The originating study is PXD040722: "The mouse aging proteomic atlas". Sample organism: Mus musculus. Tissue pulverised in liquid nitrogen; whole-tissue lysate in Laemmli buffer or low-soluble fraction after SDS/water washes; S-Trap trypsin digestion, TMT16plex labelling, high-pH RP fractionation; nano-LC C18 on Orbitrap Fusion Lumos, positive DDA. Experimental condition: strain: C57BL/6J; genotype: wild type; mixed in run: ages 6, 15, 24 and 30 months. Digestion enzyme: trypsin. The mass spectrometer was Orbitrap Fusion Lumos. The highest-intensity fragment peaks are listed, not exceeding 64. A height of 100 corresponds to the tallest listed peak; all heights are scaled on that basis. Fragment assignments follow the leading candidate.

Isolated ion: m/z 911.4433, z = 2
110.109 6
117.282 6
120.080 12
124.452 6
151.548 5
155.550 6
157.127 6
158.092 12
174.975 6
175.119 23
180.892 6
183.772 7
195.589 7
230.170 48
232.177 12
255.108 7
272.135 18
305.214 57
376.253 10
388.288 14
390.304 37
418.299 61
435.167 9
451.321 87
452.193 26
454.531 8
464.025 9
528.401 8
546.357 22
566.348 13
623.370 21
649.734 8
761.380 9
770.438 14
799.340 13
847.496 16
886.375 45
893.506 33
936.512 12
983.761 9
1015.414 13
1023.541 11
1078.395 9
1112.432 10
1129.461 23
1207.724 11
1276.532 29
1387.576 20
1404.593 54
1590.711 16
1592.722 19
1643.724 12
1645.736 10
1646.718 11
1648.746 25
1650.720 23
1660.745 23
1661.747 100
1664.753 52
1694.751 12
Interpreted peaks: 175.119 is y1, 452.193 is y3, 799.340 is y6, 886.375 is y7, 1015.414 is y8, 1129.461 is y9, 1276.532 is y10, 1404.593 is y11, 418.299 is b1, 546.357 is b2, 936.512 is b5, 1023.541 is b6, 158.092 is y1-NH3, 272.135 is y2-NH3, 435.167 is y3-NH3, 1112.432 is y9-NH3, 390.304 is a1, 120.080 is F immonium, 305.214 is tag ion
Best hit: (tmtpro)-IQFNESFAEM(diox)NR
Estimated confidence: fairly high, 90%
Close rivals: none found
Modifications: a TMTpro tag on the N-terminus and dioxidation on M10; Chemical formula: C72[13C]7H121N19[15N]2O26S; Calculated monoisotopic mass: 1820.8688 Da; Explained intensity: 40%; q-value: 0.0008; From protein: Cytochrome c oxidase subunit 4 isoform 1, mitochondrial (Cox4i1, P19783); Location: 84-95; Order taken from the database: F7-E9, M10-N11